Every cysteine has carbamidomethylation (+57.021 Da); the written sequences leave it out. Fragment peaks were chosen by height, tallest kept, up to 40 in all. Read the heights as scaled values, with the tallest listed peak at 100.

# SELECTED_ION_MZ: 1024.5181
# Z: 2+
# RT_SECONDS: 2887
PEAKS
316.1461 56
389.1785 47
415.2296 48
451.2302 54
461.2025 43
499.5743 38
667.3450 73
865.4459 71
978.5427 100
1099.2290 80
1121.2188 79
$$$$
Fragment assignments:
- 667.3450: y5
- 865.4459: y7 +PT
- 978.5427: y8 +L
- 316.1461: b3 +SLD
- 461.2025: b4-H2O
Sequences that fit:
1. SLDYISDYILPTPFEFK [very likely]
Modifications: none | Precursor mass error: +1.3 ppm | Share of listed intensity explained: 50% | Bonds covered: 4 of 16 | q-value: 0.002 | Neutral mass: 2047.022 Da | Residues the ladder does not order: S1-D3, Y4-I9, P11-T12, P13-K17

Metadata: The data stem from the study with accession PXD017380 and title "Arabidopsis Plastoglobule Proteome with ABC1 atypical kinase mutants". Sampled organism(s): Arabidopsis thaliana. Experimental condition: strain: Col-0; time: 2.5 weeks growth; medium: soil, 16 hour photoperiod. The digestion used trypsin. Instrument used: Q Exactive.